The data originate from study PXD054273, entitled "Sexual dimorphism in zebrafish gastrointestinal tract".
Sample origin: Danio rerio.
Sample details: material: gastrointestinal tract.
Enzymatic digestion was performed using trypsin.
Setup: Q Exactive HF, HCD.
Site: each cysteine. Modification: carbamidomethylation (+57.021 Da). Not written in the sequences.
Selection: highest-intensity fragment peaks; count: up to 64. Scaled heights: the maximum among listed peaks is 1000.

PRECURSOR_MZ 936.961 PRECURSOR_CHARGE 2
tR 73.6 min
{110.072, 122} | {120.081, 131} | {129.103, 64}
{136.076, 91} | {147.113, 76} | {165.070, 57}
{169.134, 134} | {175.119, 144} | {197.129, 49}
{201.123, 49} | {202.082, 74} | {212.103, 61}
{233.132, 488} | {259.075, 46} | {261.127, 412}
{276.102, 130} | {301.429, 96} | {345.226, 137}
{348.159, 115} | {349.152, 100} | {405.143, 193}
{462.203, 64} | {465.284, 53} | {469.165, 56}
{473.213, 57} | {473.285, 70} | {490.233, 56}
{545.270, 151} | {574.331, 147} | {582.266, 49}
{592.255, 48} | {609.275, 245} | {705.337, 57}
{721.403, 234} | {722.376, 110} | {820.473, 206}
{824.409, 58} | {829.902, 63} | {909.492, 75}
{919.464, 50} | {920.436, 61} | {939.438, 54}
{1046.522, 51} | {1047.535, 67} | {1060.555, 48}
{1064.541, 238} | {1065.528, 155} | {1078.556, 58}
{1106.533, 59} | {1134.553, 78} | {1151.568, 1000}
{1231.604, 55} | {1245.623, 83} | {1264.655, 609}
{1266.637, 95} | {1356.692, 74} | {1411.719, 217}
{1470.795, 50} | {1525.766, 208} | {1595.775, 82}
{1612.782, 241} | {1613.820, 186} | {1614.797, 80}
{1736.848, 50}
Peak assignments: 1151.568 -> y10+, 1264.655 -> y11+, 233.132 -> a2+, 261.127 -> b2+, 609.275 -> b5+, 1612.782 -> y14+, 1064.541 -> y9+, 721.403 -> y6+, 1411.719 -> y12+, 1525.766 -> y13+, 820.473 -> y7+, 545.270 -> b5-CH4SO+, 574.331 -> y5+, 175.119 -> y1+, 345.226 -> y3+, 120.081 -> imm. F, 348.159 -> b3+, 349.152 -> internal SNF, 1595.775 -> y14-NH3+, 1134.553 -> y10-NH3+, 202.082 -> internal SN, 473.285 -> y4+, 462.203 -> b4+, 705.337 -> b6-NH3+, 1046.522 -> y9-H2O+, 201.123 -> internal LS, 197.129 -> b2-CH4SO+
Proposed peptide: M(+15.99)LSNFLSEDVFTQGLR (prob. 99%)
Calculated monoisotopic mass: 1871.9087 Da
Cleavages seen: 12 of 15
Organism: Danio rerio
Neutral mass: 1871.907 Da